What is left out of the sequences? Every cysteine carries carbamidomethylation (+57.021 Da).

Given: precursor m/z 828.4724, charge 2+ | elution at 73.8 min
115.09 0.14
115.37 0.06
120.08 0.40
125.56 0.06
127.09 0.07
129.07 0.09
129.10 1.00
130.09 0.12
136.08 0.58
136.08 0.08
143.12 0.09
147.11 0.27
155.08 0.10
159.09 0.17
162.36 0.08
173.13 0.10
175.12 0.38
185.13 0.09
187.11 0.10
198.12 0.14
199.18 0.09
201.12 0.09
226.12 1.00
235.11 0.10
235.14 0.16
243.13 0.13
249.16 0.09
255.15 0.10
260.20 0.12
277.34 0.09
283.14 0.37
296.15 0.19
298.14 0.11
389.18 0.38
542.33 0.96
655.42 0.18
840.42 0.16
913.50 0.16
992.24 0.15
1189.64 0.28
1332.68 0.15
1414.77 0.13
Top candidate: LKPQYLEELPGQLK, probability 0.99
Monoisotopic mass: 1654.9294 Da
Precursor mass error: +0.5 ppm
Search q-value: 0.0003
Protein: Glutathione S-transferase Mu 3 (GSTM3, P21266)
Location: 127-140
Taxon: Homo sapiens
Observed mass: 1654.930 Da
Residues whose order the peaks leave open: L1-K2, P3-Q4, Y5-L6, P10-Q12
Fragment ions: 129.10 is y1-18; 130.09 is y1-17; 136.08 is imm(Y); 147.11 is y1; 260.20 is y2; 283.14 is internal PGQ; 389.18 is internal PQY; 542.33 is y5; 655.42 is y6; 913.50 is y8; 1189.64 is y10; 1414.77 is y12

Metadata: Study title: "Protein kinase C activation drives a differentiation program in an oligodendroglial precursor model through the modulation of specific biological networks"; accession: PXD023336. This sample is of Homo sapiens origin. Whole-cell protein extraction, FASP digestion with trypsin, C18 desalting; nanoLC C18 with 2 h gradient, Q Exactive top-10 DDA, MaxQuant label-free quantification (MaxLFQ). The sample: strain: MO3.13 oligodendroglial cell line; material: cells; treatment: untreated control; medium: DMEM high glucose with 10% FBS. Proteins were subjected to digestion with trypsin. Data were collected with HCD fragmentation on Q Exactive.